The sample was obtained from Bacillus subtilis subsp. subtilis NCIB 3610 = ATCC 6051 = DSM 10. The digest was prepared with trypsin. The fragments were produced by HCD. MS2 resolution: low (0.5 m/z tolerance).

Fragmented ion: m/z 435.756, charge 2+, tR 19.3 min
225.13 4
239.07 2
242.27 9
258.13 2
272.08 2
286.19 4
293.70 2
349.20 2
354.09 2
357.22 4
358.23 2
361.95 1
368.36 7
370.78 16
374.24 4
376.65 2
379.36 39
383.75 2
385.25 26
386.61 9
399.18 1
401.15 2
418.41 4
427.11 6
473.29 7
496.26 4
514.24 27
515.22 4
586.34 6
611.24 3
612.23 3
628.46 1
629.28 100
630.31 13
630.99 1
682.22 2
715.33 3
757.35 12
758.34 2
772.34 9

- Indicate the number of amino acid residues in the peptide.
  7 residues in total.

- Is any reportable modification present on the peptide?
  Negative.

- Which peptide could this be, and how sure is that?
  LKDEPLR - very high, 98%

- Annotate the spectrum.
  y3 (385.25), y4 (514.24), y5 (629.28), y6 (757.35), y6²⁺ (379.36), b2 (242.27), b3 (357.22), y4-H2O (496.26), y5-H2O (611.24), b2-NH3 (225.13), y4 isotope (515.22), y5 isotope (630.31), y6 isotope (758.34)

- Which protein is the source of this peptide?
  Swarming motility protein SwrC (swrC, O31501), residues 448 to 454.